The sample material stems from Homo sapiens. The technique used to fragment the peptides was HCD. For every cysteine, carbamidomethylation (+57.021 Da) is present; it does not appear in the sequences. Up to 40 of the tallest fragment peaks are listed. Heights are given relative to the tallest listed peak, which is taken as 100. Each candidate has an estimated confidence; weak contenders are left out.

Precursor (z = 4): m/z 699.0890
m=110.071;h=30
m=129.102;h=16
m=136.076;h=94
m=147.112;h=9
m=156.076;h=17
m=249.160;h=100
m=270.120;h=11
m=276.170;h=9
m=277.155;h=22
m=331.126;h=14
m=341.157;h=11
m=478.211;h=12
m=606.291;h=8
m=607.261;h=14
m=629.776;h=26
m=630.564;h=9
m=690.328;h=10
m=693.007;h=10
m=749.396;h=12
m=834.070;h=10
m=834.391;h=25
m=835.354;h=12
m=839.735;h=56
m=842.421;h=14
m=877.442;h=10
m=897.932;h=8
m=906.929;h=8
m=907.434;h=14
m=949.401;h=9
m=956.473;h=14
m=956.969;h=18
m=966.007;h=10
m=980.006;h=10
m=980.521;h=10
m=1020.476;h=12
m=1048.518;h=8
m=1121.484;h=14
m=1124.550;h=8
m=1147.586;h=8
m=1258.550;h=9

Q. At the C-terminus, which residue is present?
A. That is histidine (H).

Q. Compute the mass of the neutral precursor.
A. 2792.327 Da, calculated as (m/z − 1.00728) × 4.

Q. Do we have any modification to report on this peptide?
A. No modifications to list.

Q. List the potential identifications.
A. YISNEFKVEVNVIHTANPMEHANH
Confidence: very high

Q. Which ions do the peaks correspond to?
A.
- 110.071: imm(H)
- 136.076: imm(Y)
- 156.076: y1
- 249.160: a2
- 270.120: y2
- 276.170: int. FK
- 277.155: b2
- 331.126: int. SNE
- 341.157: y3
- 478.211: y4
- 607.261: b5
- 629.776: y11++
- 835.354: y7
- 839.735: y22+++
- 842.421: y15++
- 877.442: y23+++
- 897.932: y16-H2O++
- 906.929: y16++
- 907.434: y16++ iso1
- 949.401: y8
- 956.473: y17++
- 956.969: y17++ iso1
- 980.006: b17++
- 1121.484: y10
- 1258.550: y11